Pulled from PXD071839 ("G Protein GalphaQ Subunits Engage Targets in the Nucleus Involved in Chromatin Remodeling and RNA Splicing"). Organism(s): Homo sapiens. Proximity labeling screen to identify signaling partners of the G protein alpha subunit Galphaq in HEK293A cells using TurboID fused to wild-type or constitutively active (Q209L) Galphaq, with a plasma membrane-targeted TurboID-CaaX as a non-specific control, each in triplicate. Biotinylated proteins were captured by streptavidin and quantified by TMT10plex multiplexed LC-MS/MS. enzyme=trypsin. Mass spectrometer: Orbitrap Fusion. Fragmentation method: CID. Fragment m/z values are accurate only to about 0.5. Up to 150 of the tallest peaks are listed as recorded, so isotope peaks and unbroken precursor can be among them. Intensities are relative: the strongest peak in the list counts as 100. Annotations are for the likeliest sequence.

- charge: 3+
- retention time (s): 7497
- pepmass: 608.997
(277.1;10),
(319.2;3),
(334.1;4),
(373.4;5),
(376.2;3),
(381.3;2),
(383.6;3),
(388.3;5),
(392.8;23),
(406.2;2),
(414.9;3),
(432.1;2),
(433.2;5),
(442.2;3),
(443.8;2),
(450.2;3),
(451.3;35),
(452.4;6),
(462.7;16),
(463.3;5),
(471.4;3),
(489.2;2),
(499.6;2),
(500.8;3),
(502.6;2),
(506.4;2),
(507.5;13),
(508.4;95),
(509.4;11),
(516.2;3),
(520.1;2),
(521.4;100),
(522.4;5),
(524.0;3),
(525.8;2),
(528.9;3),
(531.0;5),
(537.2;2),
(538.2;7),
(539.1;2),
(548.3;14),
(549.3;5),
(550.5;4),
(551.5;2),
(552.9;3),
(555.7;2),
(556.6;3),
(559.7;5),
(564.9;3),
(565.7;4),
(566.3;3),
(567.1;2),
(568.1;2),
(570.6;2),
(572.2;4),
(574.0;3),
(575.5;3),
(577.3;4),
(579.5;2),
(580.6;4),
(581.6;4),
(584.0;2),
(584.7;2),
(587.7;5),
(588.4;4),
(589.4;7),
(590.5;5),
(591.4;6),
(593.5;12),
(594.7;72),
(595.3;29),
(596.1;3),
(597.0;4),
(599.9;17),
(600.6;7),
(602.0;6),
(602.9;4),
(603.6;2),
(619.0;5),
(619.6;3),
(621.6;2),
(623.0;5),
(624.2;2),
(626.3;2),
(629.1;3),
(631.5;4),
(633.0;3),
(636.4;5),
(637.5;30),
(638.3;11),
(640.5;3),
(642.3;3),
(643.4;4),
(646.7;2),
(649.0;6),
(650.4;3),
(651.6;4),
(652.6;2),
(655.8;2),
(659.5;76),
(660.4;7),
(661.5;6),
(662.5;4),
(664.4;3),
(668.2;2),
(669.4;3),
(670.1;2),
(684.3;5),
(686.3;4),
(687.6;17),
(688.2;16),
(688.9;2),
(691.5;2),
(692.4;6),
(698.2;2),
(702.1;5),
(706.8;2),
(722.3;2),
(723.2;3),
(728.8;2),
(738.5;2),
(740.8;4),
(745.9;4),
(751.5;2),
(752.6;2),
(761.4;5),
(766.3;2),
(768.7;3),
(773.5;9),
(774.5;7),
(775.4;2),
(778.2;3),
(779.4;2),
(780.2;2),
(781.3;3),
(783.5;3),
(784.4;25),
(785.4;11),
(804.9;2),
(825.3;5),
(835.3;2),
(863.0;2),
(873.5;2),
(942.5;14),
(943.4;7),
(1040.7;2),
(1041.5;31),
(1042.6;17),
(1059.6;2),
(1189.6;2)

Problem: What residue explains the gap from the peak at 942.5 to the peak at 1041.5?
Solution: A difference of 99.0 is observed; it matches valine (V), residue mass 99.1.

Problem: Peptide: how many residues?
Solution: Number of residues: 10.

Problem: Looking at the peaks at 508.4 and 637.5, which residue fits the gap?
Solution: The step is 129.1; glutamate (E) has residue mass 129.0 and matches it.

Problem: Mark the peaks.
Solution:
ion	m/z
y4^2	392.8
y1	451.3
y1 iso1	452.4
b5-H2O^2	462.7
y2	508.4
y2 iso1	509.4
b6^2	521.4
b7^2	594.7
y3	637.5
y3 iso1	638.3
b8^2	659.5
a3	664.4
b9^2	687.6
b3	692.4
y4	784.4
y4 iso1	785.4
b5	942.5
b5 iso1	943.4
b6	1041.5
b6 iso1	1042.6

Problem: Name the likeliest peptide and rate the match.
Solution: [+304.2071]-NC[+57.0215]ISYVFEGK[+304.2071] 99%

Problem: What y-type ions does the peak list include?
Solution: y1, y2, y3 and y4.

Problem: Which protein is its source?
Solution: Myotubularin-related protein 5 (SBF1, O95248), residues 569 to 578.